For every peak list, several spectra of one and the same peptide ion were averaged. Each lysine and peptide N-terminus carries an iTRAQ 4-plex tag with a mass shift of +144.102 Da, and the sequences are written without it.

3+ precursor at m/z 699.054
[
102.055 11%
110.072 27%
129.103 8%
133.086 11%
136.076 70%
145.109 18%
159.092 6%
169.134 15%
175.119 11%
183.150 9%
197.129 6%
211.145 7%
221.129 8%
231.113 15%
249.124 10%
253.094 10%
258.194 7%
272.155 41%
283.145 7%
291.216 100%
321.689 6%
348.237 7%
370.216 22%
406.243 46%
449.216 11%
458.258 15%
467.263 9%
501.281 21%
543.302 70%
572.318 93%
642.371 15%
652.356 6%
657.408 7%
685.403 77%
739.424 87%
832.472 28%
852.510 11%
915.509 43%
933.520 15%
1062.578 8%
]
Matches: {"IENALFTFYLPVHDK": "secure, 99%"}
Molecular formula: C95[13C]6H151N21[15N]2O25
Calculated monoisotopic mass: 2094.1393 Da
Cleavages seen: 12 of 14
Protein: Plasmepsin II (PMII, Q8I6V3)
Location: 273-287
Taxon: Plasmodium falciparum
Annotation: 102.055 E immonium, 110.072 H immonium, 136.076 Y immonium, 145.109 cleaved tag, 169.134 int. PV-CO, 183.150 int. LP-CO, 197.129 int. PV, 211.145 int. LP, 221.129 int. FT-CO, 231.113 int. FT-H2O, 249.124 int. FT, 253.094 int. HD, 258.194 b1, 272.155 y3^2+, 291.216 y1, 321.689 y4^2+, 370.216 y5^2+, 406.243 y2, 449.216 int. PVHD, 501.281 b3, 543.302 y3, 572.318 b4, 642.371 y4, 657.408 a5, 685.403 b5, 739.424 y5, 832.472 b6, 852.510 y6, 915.509 b7-H2O, 933.520 b7, 1062.578 b8-H2O

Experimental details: This sample is of Plasmodium falciparum origin. These are HCD spectra.